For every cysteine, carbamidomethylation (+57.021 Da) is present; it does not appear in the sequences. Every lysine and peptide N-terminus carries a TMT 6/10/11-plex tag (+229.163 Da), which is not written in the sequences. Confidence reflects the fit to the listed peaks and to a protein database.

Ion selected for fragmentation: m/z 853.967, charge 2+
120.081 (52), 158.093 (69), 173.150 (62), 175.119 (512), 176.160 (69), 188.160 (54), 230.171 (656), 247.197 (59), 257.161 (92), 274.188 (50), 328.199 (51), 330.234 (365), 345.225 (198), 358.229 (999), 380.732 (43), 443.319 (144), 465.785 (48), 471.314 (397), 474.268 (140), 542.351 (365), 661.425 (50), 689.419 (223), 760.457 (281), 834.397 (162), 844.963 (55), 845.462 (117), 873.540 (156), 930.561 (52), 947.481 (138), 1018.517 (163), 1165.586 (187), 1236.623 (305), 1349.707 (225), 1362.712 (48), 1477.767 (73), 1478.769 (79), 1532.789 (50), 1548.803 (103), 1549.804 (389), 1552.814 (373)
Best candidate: QIAFALGSSEEAVR (99%)
Mods: only the fixed ones | Formula: C72[13C]4H124N19[15N]O24 | Calculated mass: 1705.9202 Da | Matched intensity: 82% | Cleavages seen: 11 of 13
Matched peaks: b1 358.229 | whole tag 230.171 | y1 175.119 | b2 471.314 | a1 330.234 | b3 542.351 | y12 1236.623 | b5 760.457 | y13 1349.707 | b4 689.419 | y3 345.225 | y11 1165.586 | y10 1018.517 | y8 834.397 | b6 873.540 | a2 443.319 | y4 474.268 | y9 947.481 | precursor-NH3++ 845.462 | y2-NH3 257.161 | y1-NH3 158.093 | precursor-H2O++ 844.963 | b7 930.561 | imm. F 120.081 | y3-NH3 328.199 | a4 661.425 | y2 274.188 | b11 1362.712

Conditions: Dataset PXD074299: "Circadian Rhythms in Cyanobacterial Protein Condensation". Organism(s): Synechococcus elongatus PCC 7942 = FACHB-805. Experimental condition: strain: PCC 7942; time: dawn; extract: insoluble pellet fraction. The enzyme used for digestion was trypsin. Fragmentation by HCD; spectra measured on Orbitrap Fusion Lumos.